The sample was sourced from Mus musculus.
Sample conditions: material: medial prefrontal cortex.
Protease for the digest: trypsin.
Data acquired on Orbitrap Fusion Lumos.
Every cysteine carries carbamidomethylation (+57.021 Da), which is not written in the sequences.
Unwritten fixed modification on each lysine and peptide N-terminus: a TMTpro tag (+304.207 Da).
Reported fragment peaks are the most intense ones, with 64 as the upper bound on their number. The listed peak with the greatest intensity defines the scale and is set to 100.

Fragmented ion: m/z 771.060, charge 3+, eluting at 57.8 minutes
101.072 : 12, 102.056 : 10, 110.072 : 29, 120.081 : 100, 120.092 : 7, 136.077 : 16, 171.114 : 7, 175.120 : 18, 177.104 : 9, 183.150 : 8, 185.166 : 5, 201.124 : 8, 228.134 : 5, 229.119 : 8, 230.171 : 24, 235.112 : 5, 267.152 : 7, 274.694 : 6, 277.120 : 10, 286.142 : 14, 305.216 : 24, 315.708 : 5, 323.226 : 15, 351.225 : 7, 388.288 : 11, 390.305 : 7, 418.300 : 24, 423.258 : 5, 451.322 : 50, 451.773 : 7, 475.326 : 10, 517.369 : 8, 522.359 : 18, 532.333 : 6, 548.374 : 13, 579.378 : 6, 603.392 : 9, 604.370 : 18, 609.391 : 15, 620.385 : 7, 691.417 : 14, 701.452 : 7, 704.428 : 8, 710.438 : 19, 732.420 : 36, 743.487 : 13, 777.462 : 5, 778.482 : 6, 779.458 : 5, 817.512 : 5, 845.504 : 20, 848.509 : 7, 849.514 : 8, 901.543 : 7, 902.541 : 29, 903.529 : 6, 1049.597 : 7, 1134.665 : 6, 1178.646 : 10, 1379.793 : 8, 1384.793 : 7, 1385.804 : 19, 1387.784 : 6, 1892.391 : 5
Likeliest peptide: GIQEIGEMMGLNSTELER (confidence 0.90)
Elemental formula: C90[13C]7H164N24[15N]2O34S2; Share of listed intensity explained: 22%; Protein match: Unconventional myosin-Ia (Myo1a, O88329); Location: 298-315; Taxon: Mus musculus; Measured neutral mass: 2310.158 Da; Stretches of unproven order: G1-I2, E7-E17
Explained peaks:
* 732.420 = b4
* 902.541 = b6
* 305.216 = intact tag
* 845.504 = b5
* 175.120 = y1
* 101.072 = imm Q
* 102.056 = imm E
* 475.326 = b2
* 603.392 = b3
* 704.428 = a4
* 817.512 = a5
Further peaks fit a co-eluting peptide: LGEQLGFEFFETSAK (3+, m/z 771.09): y1 451.322, y2 522.359, b3 604.370, y3 609.391, y4 710.438, b7 1049.597, b8 1178.646